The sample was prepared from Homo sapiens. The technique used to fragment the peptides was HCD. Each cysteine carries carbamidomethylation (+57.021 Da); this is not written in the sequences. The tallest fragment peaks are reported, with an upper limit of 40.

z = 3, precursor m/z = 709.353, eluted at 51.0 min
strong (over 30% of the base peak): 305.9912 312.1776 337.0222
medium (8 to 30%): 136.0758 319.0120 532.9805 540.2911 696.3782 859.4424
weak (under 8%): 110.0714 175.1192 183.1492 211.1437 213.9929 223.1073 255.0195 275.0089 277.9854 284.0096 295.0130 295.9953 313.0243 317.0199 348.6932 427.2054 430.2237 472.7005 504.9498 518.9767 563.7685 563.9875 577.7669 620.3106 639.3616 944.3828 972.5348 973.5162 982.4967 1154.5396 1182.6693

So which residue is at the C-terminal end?
It is arginine (R).

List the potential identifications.
YSQDNQHAPLLYGVLDHR 99%

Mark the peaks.
110.07: imm H
136.08: imm Y
175.12: y1
183.15: internal PL-CO
211.14: internal PL
223.11: a2
312.18: y2
348.69: y6^2+
427.21: y3
430.22: y7^2+
472.70: b8^2+
540.29: y4
577.77: b10^2+
639.36: y5
696.38: y6
859.44: y7
944.38: b8
972.53: y8
1154.54: b10
1182.67: y10